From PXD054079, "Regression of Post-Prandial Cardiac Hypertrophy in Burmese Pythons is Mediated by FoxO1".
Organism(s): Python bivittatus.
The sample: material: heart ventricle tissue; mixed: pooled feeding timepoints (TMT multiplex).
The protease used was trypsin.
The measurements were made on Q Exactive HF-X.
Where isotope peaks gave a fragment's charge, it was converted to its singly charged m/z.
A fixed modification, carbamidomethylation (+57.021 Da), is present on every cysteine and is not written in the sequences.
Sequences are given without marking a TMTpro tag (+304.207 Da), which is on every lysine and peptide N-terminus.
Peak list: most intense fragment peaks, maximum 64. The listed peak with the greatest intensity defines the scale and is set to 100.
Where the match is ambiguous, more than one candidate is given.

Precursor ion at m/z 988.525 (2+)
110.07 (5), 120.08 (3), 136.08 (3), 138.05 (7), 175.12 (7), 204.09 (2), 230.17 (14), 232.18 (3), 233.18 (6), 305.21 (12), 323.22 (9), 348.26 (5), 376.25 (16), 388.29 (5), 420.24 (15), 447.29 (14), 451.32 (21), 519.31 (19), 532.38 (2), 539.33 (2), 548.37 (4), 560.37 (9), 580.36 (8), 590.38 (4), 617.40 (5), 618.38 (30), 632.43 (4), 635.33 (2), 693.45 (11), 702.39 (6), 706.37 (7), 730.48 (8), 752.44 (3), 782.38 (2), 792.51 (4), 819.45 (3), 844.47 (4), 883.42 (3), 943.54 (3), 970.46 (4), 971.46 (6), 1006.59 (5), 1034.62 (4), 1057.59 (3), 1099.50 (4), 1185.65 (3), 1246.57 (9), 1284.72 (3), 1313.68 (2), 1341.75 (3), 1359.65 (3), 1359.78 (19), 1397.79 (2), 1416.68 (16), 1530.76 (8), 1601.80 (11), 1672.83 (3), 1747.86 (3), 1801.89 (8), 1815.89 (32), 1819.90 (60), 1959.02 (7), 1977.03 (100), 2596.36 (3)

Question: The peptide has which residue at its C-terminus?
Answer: Arginine, R.

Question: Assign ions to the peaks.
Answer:
m/z 120.08: Imm-F
m/z 136.08: Imm-Y
m/z 175.12: y1+
m/z 305.21: whole tag
m/z 348.26: a1+
m/z 376.25: b1+
m/z 447.29: b2+
m/z 532.38: a3+
m/z 560.37: b3+
m/z 617.40: b4+
m/z 730.48: b5+
m/z 782.38: y8+
m/z 883.42: y9+
m/z 970.46: y10+
m/z 1006.59: b7+
m/z 1099.50: y11+
m/z 1246.57: y12+
m/z 1359.65: y13+
m/z 1416.68: y14+

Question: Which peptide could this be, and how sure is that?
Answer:
#1 AALGLFESTGYSVSGGR (0.99)

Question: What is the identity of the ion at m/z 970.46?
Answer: Ion y10+ is the peak at m/z 970.46: the last 10 residues (STGYSVSGGR), charge 1+.